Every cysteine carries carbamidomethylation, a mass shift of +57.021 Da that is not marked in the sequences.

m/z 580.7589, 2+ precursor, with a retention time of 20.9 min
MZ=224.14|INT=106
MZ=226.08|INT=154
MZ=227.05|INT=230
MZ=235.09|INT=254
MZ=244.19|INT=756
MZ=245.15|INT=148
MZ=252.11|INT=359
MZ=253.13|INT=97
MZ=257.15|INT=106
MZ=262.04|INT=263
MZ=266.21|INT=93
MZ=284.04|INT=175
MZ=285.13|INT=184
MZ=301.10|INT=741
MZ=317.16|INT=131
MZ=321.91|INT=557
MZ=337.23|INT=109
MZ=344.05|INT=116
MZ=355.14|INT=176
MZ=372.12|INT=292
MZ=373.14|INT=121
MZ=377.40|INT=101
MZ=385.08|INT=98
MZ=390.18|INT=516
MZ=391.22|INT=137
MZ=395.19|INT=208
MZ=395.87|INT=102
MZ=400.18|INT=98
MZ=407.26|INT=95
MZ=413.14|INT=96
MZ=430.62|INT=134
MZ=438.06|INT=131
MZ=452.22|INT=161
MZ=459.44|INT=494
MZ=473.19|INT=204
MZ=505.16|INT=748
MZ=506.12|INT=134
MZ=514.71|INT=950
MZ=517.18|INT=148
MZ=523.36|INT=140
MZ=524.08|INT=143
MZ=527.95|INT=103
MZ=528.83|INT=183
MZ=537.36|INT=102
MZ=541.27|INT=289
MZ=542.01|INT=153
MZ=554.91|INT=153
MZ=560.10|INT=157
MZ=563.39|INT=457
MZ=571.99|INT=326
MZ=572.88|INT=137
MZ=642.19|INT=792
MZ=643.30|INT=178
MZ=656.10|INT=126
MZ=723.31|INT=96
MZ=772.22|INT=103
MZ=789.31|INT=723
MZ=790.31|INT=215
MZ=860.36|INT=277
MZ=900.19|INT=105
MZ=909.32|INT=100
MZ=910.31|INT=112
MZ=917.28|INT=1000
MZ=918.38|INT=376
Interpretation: DQGAFHDQSR
Assignment confidence: high, 99%
Mods: none
Monoisotopic mass: 1159.5006 Da
Precursor error: +2.2 ppm
Explained intensity: 61%
Bonds covered: 8 of 9
Protein: L-cystine uptake protein TcyP (tcyP, P54596)
Residues: 447-456
Observed mass: 1159.503 Da
Termini: one end was not made by the enzyme
Order taken from the database: S9-R10
Peak identities:
MZ=224.14|INT=106 ?
MZ=226.08|INT=154 b2-H2O+
MZ=227.05|INT=230 b2-NH3+
MZ=235.09|INT=254 ?
MZ=244.19|INT=756 b2+
MZ=245.15|INT=148 ?
MZ=252.11|INT=359 ?
MZ=253.13|INT=97 ?
MZ=257.15|INT=106 ?
MZ=262.04|INT=263 y2+
MZ=266.21|INT=93 ?
MZ=284.04|INT=175 b3-NH3+
MZ=285.13|INT=184 ?
MZ=301.10|INT=741 b3+
MZ=317.16|INT=131 ?
MZ=321.91|INT=557 y5++
MZ=337.23|INT=109 ?
MZ=344.05|INT=116 a4+
MZ=355.14|INT=176 b4-NH3+
MZ=372.12|INT=292 b4+
MZ=373.14|INT=121 ?
MZ=377.40|INT=101 ?
MZ=385.08|INT=98 ?
MZ=390.18|INT=516 y3+
MZ=391.22|INT=137 y3+ iso1
MZ=395.19|INT=208 y6++
MZ=395.87|INT=102 ?
MZ=400.18|INT=98 ?
MZ=407.26|INT=95 ?
MZ=413.14|INT=96 ?
MZ=430.62|INT=134 y7++
MZ=438.06|INT=131 ?
MZ=452.22|INT=161 ?
MZ=459.44|INT=494 y8++
MZ=473.19|INT=204 ?
MZ=505.16|INT=748 y4+
MZ=506.12|INT=134 y4+ iso1
MZ=514.71|INT=950 ?
MZ=517.18|INT=148 ?
MZ=523.36|INT=140 y9++
MZ=524.08|INT=143 ?
MZ=527.95|INT=103 ?
MZ=528.83|INT=183 ?
MZ=537.36|INT=102 ?
MZ=541.27|INT=289 ?
MZ=542.01|INT=153 ?
MZ=554.91|INT=153 ?
MZ=560.10|INT=157 ?
MZ=563.39|INT=457 ?
MZ=571.99|INT=326 parent-H2O++
MZ=572.88|INT=137 ?
MZ=642.19|INT=792 y5+
MZ=643.30|INT=178 y5+ iso1
MZ=656.10|INT=126 ?
MZ=723.31|INT=96 ?
MZ=772.22|INT=103 ?
MZ=789.31|INT=723 y6+
MZ=790.31|INT=215 y6+ iso1
MZ=860.36|INT=277 y7+
MZ=900.19|INT=105 ?
MZ=909.32|INT=100 ?
MZ=910.31|INT=112 ?
MZ=917.28|INT=1000 y8+
MZ=918.38|INT=376 y8+ iso1

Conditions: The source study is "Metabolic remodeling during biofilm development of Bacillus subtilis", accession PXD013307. Taxon: Bacillus subtilis subsp. subtilis NCIB 3610 = ATCC 6051 = DSM 10. Sample conditions: strain: NCIB 3610; material: pellicle biofilm cells; time: 28 h. Proteins were subjected to digestion with trypsin. The fragments were produced by HCD. Fragments were measured at unit resolution, so match them within 0.5 m/z.